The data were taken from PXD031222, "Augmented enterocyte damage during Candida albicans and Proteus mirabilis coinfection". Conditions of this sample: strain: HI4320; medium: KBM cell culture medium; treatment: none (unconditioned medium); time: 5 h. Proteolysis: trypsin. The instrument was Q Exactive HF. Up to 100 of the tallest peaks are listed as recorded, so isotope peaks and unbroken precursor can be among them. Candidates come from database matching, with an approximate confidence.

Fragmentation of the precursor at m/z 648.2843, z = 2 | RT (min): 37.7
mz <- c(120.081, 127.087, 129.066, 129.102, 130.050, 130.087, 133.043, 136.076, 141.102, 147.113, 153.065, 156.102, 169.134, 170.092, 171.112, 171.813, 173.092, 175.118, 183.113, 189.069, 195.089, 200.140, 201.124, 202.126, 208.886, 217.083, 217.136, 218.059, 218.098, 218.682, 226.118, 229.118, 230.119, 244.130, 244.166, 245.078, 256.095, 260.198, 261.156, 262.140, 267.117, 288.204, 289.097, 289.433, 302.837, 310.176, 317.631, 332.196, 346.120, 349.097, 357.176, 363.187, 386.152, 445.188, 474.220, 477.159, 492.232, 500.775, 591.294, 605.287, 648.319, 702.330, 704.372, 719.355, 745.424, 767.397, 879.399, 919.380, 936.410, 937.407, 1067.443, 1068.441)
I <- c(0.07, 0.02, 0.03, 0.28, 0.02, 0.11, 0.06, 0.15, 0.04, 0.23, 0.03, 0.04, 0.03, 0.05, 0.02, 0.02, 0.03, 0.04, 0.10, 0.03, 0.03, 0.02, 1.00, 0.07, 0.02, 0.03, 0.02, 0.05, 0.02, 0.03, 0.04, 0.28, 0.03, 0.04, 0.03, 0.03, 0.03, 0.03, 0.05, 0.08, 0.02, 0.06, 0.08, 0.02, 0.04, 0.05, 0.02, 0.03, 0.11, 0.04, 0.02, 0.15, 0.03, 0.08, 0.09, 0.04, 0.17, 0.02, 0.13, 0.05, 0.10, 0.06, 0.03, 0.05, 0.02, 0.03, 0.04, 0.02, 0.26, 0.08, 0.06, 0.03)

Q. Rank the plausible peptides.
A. DLMGC[Carbamidomethyl]QVETDK
Confidence: 0.99

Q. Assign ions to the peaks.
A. 129.102 y1-H2O, 130.087 y1-NH3, 133.043 immonium C(cam), 147.113 y1, 189.069 int(MG), 201.124 a2, 202.126 a2 iso1, 217.083 int(TD), 218.059 int(GC[Carbamidomethyl]), 229.118 b2, 230.119 b2 iso1, 244.130 y2-H2O, 262.140 y2, 289.097 int(C[Carbamidomethyl]Q), 346.120 int(GC[Carbamidomethyl]Q), 349.097 int(MGC[Carbamidomethyl]), 357.176 int(QVE), 363.187 y3, 445.188 int(GC[Carbamidomethyl]QV), 474.220 y4-H2O, 477.159 int(MGC[Carbamidomethyl]Q), 492.232 y4, 591.294 y5, 702.330 y6-NH3, 719.355 y6, 879.399 y7, 919.380 y8-NH3, 936.410 y8, 937.407 y8 iso1, 1067.443 y9, 1068.441 y9 iso1

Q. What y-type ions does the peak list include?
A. y1, y2, y3, y4, y5, y6, y7, y8 and y9.

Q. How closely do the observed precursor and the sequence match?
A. The m/z should be 648.2839 in theory, so the error is +0.5 ppm.